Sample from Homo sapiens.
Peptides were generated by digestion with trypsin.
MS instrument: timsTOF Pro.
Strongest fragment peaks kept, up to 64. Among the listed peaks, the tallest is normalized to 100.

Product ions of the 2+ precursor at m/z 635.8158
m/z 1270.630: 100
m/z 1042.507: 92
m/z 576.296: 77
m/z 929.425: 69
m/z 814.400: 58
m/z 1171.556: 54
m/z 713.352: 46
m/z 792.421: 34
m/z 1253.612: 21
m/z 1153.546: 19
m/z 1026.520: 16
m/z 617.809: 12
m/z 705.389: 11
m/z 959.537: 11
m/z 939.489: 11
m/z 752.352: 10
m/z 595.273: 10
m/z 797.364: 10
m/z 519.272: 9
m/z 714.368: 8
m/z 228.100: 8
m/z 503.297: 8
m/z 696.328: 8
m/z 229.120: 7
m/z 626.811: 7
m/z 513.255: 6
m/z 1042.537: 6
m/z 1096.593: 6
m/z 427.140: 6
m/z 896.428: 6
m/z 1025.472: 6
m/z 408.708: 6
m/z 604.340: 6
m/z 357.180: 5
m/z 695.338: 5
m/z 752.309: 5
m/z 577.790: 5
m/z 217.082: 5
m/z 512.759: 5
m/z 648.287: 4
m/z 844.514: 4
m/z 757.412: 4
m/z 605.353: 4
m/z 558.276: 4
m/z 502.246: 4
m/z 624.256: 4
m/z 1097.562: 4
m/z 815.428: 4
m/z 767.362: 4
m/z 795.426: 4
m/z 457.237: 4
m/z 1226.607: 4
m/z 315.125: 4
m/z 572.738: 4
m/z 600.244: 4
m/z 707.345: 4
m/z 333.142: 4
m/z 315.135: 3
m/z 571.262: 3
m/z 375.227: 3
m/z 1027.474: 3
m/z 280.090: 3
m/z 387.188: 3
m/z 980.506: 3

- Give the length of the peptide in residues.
  The peptide is 11 residues long.

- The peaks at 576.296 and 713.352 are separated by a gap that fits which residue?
  The spacing comes out at 137.056. That corresponds to histidine (H), residue mass 137.059.

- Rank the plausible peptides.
  VELDTHGC[Propionamide]GLR (99%)

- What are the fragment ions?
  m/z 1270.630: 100 prec
m/z 1042.507: 92 y9
m/z 576.296: 77 y5
m/z 929.425: 69 y8
m/z 814.400: 58 y7
m/z 1171.556: 54 y10
m/z 713.352: 46 y6
m/z 792.421: 34 unknown
m/z 1253.612: 21 unknown
m/z 1153.546: 19 y10-H2O
m/z 1026.520: 16 unknown
m/z 617.809: 12 unknown
m/z 705.389: 11 unknown
m/z 959.537: 11 unknown
m/z 939.489: 11 unknown
m/z 752.352: 10 b7
m/z 595.273: 10 unknown
m/z 797.364: 10 y7-NH3
m/z 519.272: 9 y4
m/z 714.368: 8 unknown
m/z 228.100: 8 unknown
m/z 503.297: 8 unknown
m/z 696.328: 8 y6-NH3
m/z 229.120: 7 b2
m/z 626.811: 7 prec-H2O^2+
m/z 513.255: 6 y9-NH3^2+
m/z 1042.537: 6 unknown
m/z 1096.593: 6 unknown
m/z 427.140: 6 unknown
m/z 896.428: 6 unknown
m/z 1025.472: 6 y9-NH3
m/z 408.708: 6 unknown
m/z 604.340: 6 unknown
m/z 357.180: 5 y6^2+
m/z 695.338: 5 b6
m/z 752.309: 5 unknown
m/z 577.790: 5 unknown
m/z 217.082: 5 internal-DT
m/z 512.759: 5 y9-H2O^2+
m/z 648.287: 4 unknown
m/z 844.514: 4 unknown
m/z 757.412: 4 unknown
m/z 605.353: 4 unknown
m/z 558.276: 4 b5
m/z 502.246: 4 y4-NH3
m/z 624.256: 4 unknown
m/z 1097.562: 4 unknown
m/z 815.428: 4 unknown
m/z 767.362: 4 unknown
m/z 795.426: 4 unknown
m/z 457.237: 4 b4
m/z 1226.607: 4 unknown
m/z 315.125: 4 unknown
m/z 572.738: 4 unknown
m/z 600.244: 4 unknown
m/z 707.345: 4 unknown
m/z 333.142: 4 unknown
m/z 315.135: 3 unknown
m/z 571.262: 3 unknown
m/z 375.227: 3 unknown
m/z 1027.474: 3 unknown
m/z 280.090: 3 unknown
m/z 387.188: 3 unknown
m/z 980.506: 3 unknown

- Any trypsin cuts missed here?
  There are none.

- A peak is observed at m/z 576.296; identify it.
  The ion y5 gives the peak at m/z 576.296; it corresponds to the last 5 residues (GCGLR), charge 1+.

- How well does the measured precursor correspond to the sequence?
  Calc. m/z 635.8141, error +2.7 ppm.

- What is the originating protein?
  Vacuolar protein sorting-associated protein 11 homolog (VPS11, Q9H270), residues 224 to 234.